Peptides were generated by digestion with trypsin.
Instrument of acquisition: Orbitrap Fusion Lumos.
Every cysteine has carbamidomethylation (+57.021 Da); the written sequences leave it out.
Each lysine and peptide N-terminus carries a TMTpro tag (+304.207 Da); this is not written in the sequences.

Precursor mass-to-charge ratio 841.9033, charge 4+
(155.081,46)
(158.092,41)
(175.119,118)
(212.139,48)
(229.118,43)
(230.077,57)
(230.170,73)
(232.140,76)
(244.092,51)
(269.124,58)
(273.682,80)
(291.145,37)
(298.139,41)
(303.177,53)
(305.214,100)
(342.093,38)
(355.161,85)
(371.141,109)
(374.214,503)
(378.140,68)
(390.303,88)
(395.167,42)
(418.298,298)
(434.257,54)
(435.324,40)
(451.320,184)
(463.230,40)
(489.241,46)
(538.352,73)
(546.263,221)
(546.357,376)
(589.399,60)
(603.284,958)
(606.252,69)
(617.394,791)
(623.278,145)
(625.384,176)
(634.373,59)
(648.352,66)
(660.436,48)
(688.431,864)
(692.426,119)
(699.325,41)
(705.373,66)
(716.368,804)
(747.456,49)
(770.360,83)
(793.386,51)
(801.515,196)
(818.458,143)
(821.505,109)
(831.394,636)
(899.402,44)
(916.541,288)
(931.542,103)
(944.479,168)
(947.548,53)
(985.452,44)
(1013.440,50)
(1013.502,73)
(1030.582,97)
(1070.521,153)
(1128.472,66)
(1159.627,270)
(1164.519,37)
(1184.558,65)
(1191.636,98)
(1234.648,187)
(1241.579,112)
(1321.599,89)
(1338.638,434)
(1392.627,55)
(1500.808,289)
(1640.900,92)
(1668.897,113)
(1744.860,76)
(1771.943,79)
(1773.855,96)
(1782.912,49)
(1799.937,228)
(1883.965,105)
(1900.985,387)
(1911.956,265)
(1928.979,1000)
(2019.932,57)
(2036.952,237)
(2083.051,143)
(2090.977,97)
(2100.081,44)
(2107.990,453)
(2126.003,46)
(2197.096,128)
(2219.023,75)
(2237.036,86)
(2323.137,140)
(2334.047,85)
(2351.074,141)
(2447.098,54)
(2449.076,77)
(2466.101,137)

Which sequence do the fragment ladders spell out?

The 4+ precursor ion, m/z 841.9033, has neutral mass 3363.584 Da.

Here is the y series, read from the C-terminus and starting from water plus a proton (19.018):
y1 175.119: +156.101 = R
y2 232.140: +57.021 = G
y3 303.177: +71.037 = A
y4 374.214: +71.037 = A
y5 489.241: +115.027 = D
y6 546.263: +57.022 = G
y7 603.284: +57.021 = G
y8 716.368: +113.084 = L/I
y9 831.394: +115.026 = D
y10 944.479: +113.085 = L/I
Delta (MH+ - last y): 2420.11 = unidentified residues

b series, read from the N-terminus, beginning at a proton (1.007):
b1 418.298: +417.291 = L/I with the terminal +304.21
b2 546.357: +128.059 = Q
b3 617.394: +71.037 = A
b4 688.431: +71.037 = A
b5 801.515: +113.084 = L/I
b6 916.541: +115.026 = D
b7 1030.582: +114.041 = N
b8 1159.627: +129.045 = E
b? 1500.808: +341.181 = unidentified residues
b? 1668.897: +168.089 = a gap consistent with A + P
b? 1799.937: +131.040 = M
b? 1928.979: +129.042 = E
b? 2083.051: +154.072 = a gap consistent with G + P
b? 2197.096: +114.045 = N

Joining the ladders at b 2197.096 and y 944.479: 224.02 = unidentified residues

Sequence with mass gaps: LQAALDNE[341.181][168.089]ME[154.072]N[224.02]LDLGGDAAGR. I and L are not distinguished.

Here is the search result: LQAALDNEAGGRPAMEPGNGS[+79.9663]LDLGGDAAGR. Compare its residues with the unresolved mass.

341.181 = AGGR (calculated 341.181)
168.089 = PA (calculated 168.090)
154.072 = PG (calculated 154.074)
224.02 = GS[+79.9663] (calculated 224.020)
The peptide's calculated mass is 3363.584 Da.

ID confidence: confident
Explained peaks: {"1928.979": "b16", "603.284": "y7", "688.431": "b4", "716.368": "y8", "617.394": "b3", "831.394": "y9", "374.214": "y4", "2107.990": "y23-H3PO4", "1338.638": "y15-H3PO4", "1900.985": "a16", "546.357": "b2", "418.298": "b1", "1500.808": "b12", "916.541": "b6", "1159.627": "b8", "1911.956": "b16-NH3", "2036.952": "y22-H3PO4", "1799.937": "b15", "546.263": "y6", "801.515": "b5", "944.479": "y10", "1070.521": "y12-H3PO4", "2083.051": "b18", "2351.074": "y25-H3PO4", "2323.137": "b21-H3PO4", "2466.101": "y26-H3PO4", "2197.096": "b19", "175.119": "y1", "1668.897": "b14", "1241.579": "y14-H3PO4", "305.214": "cleaved tag", "1030.582": "b7", "1640.900": "a14", "390.303": "a1", "2237.036": "y24-H3PO4", "1771.943": "a15", "232.140": "y2", "1184.558": "y13-H3PO4", "589.399": "a3", "269.124": "internal-PGN", "230.077": "internal-DN", "303.177": "y3", "244.092": "internal-NE", "1782.912": "b15-NH3", "660.436": "a4", "489.241": "y5", "155.081": "internal-PG", "229.118": "internal-LD", "158.092": "y1-NH3"}